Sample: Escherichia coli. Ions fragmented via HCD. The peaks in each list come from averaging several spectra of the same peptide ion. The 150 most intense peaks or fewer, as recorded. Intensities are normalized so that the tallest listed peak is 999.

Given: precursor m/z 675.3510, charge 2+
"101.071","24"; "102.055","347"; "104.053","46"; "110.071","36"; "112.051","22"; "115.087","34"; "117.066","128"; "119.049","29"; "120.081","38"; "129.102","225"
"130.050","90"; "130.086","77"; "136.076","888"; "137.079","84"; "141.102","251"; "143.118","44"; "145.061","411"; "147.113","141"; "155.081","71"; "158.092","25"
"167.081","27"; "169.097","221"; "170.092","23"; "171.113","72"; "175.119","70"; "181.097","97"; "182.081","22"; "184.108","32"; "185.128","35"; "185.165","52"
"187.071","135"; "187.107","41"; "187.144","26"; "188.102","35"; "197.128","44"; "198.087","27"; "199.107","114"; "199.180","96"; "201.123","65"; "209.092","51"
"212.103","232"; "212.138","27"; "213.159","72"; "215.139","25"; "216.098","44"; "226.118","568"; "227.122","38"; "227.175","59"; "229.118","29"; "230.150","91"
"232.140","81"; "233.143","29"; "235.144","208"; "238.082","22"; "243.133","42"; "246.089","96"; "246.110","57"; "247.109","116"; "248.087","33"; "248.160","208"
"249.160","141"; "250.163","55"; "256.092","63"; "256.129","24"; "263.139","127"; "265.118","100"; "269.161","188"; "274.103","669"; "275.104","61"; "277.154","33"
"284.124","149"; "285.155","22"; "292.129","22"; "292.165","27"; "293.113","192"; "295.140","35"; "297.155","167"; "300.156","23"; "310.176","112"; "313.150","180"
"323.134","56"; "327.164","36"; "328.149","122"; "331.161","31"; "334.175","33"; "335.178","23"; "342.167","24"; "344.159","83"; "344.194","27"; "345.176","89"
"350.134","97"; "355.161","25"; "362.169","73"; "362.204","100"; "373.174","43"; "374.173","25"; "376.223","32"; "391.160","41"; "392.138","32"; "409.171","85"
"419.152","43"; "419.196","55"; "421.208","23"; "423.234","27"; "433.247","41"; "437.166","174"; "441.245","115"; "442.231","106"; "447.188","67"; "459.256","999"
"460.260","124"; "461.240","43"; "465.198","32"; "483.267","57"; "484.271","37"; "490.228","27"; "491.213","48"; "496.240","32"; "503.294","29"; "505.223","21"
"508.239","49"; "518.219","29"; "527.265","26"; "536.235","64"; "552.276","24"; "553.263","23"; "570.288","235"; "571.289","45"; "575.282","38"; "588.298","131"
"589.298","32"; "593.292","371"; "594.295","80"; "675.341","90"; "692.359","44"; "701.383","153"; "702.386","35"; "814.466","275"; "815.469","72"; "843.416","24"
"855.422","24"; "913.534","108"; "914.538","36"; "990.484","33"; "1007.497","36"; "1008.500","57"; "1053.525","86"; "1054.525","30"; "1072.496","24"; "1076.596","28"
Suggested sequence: SGEYVLIEPNTK
Match confidence: 0.99
Mods: none
Calculated monoisotopic mass: 1348.6874 Da
Share of listed intensity explained: 60%
Order taken from the database: S1-G2
Identified fragments:
- immonium E, 102.055
- a2, 117.066
- y1-H2O, 129.102
- y1-NH3, 130.086
- immonium Y, 136.076
- immonium Y+i, 137.079
- b2, 145.061
- y1, 147.113
- PN-CO internal, 184.108
- VL-CO internal, 185.165
- GE internal, 187.071
- NT-CO internal, 188.102
- NT-H2O internal, 198.087
- LI-CO internal, 199.180
- PN internal, 212.103
- VL internal, 213.159
- IE-CO internal, 215.139
- NT internal, 216.098
- LI internal, 227.175
- y2-H2O, 230.150
- YV-CO internal, 235.144
- IE internal, 243.133
- a3, 246.110
- y2, 248.160
- b3-H2O, 256.092
- YV internal, 263.139
- EY-CO internal, 265.118
- b3, 274.103
- EY-H2O internal, 275.104
- EY internal, 293.113
- PNT-H2O internal, 295.140
- PNT internal, 313.150
- y3-H2O, 344.194
- y3-NH3, 345.176
- GEY internal, 350.134
- y3, 362.204
- YVL internal, 376.223
- a4, 409.171
- b4-H2O, 419.152
- b4, 437.166
- y4-H2O, 441.245
- y4-NH3, 442.231
- y4, 459.256
- y4+i, 460.260
- a5, 508.239
- b5-H2O, 518.219
- b5, 536.235
- y5-H2O, 570.288
- y5-H2O+i, 571.289
- y5, 588.298
- y5+i, 589.298
- prec^2, 675.341
- y6, 701.383
- y6+i, 702.386
- y7, 814.466
- y7+i, 815.469
- y8, 913.534
- y8+i, 914.538
- y9, 1076.596